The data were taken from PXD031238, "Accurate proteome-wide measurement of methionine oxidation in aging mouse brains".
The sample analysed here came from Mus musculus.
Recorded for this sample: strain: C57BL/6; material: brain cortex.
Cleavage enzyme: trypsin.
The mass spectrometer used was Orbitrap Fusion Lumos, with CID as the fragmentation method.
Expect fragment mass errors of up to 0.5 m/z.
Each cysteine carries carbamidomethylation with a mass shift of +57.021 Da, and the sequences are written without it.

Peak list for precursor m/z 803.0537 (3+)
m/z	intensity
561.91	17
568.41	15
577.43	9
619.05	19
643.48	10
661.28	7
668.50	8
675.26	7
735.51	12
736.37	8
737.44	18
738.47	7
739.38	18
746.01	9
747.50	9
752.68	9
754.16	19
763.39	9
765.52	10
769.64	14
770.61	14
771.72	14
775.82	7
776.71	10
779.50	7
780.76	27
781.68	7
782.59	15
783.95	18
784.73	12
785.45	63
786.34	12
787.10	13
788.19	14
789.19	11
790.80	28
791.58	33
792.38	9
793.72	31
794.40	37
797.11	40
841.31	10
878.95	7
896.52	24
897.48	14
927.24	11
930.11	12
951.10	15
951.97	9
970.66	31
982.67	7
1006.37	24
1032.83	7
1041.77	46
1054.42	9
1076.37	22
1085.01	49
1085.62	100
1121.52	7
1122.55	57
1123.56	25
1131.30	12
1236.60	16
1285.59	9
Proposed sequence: THSAASGTQGSSVNPEPLHSSLDK - 99%
Formula: C99H159N31O39 | Calculated monoisotopic mass: 2406.1411 Da | Precursor error: -0.8 ppm | Matched intensity: 38% | Residues whose order the peaks leave open: G7-Q9, G10-V13, P15-E16, P17-H19, S20-D23
Assignments: 561.91 [y10++], 577.43 [b13-H2O++], 643.48 [b14++], 769.64 [y23+++], 783.95 [y15++], 797.11 [parent-H2O+++], 841.31 [b9], 896.52 [y8], 897.48 [y8 13C], 927.24 [y18++], 930.11 [b19++], 970.66 [y19++], 1006.37 [y20++], 1041.77 [y21++], 1085.01 [y22++], 1122.55 [y10], 1123.56 [y10 13C], 1131.30 [b23++], 1236.60 [y11], 1285.59 [b14]